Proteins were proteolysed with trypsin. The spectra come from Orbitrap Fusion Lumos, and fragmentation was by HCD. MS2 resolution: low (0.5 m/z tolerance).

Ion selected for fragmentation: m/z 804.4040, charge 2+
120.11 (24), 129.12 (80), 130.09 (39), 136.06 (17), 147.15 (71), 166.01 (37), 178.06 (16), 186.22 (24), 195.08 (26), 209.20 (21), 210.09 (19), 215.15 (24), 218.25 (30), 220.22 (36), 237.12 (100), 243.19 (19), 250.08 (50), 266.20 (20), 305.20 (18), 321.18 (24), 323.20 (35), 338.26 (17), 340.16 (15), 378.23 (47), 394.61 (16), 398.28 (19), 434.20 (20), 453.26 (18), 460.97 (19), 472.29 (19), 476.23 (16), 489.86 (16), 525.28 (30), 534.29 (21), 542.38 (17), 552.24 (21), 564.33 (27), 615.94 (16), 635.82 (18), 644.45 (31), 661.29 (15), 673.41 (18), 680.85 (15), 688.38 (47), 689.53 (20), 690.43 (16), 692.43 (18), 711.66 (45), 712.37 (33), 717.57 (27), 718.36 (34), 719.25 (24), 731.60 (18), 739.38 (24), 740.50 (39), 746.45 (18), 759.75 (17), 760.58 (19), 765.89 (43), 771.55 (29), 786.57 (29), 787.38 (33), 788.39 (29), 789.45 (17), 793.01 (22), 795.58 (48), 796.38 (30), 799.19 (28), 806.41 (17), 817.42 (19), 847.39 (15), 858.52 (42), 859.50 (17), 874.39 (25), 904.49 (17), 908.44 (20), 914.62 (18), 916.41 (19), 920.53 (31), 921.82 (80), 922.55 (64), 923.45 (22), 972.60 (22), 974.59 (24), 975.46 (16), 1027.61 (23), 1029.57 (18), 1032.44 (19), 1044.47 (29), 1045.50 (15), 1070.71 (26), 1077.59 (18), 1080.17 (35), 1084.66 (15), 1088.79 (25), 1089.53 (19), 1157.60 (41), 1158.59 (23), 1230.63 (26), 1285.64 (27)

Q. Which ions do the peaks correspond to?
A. 147.15 is y(1), 250.08 is y(2), 321.18 is y(3), 378.23 is y(4), 525.28 is y(5), 688.38 is y(6), 916.41 is y(8), 1044.47 is y(9), 1157.60 is y(10), 1285.64 is y(11), 740.50 is y(13)++, 186.22 is b(2), 323.20 is b(3), 564.33 is b(5), 692.43 is b(6), 920.53 is b(8), 1230.63 is b(10), 644.45 is b(11)++, 129.12 is y(1)-H2O, 305.20 is b(3)-H2O, 434.20 is b(4)-NH3, 795.58 is parent-H2O++, 120.11 is F immonium, 136.06 is Y immonium, 689.53 is y(6) iso1, 1045.50 is y(9) iso1, 1158.59 is y(10) iso1

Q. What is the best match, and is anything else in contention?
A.
1) KGHQLQLDYFGACK (almost certain)